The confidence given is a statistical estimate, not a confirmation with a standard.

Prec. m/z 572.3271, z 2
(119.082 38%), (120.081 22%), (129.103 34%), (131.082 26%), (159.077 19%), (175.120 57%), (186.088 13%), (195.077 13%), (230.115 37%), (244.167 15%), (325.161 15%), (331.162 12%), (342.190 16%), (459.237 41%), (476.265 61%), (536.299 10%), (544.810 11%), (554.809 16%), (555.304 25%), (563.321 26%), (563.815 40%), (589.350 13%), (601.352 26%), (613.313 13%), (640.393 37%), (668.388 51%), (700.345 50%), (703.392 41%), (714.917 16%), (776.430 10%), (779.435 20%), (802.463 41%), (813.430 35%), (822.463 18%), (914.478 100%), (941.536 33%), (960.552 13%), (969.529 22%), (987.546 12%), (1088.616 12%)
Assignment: ANRVNIPGFR (prob. 0.99)
Mods: none | Monoisotopic mass: 1142.6309 Da | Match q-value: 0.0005 | Protein's organism: Acididesulfobacillus acetoxydans | Measured neutral mass: 1142.640 Da | Cleavage: one end was not made by the enzyme
Marked peaks: imm(F) at 120.081, y1 at 175.120, b2 at 186.088, b3-NH3 at 325.161, b3 at 342.190, y4-NH3 at 459.237, y4 at 476.265, b5 at 555.304, parent-H2O++ at 563.321, parent-NH3++ at 563.815, y5 at 589.350, a6 at 640.393, b6 at 668.388, y6 at 703.392, y7 at 802.463, b8 at 822.463, y8-NH3 at 941.536, b9 at 969.529

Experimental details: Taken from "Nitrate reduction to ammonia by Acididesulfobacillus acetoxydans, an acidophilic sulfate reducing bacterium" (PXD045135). The sample derives from Acididesulfobacillus acetoxydans. The sample: strain: DSM 29876; material: cells; medium: anoxic basal medium with glycerol and yeast extract; time: mid-exponential phase; treatment: sulfate as electron acceptor (20 mM sulfate). The proteins had been digested by trypsin. Data were collected with HCD fragmentation on Orbitrap Exploris 480.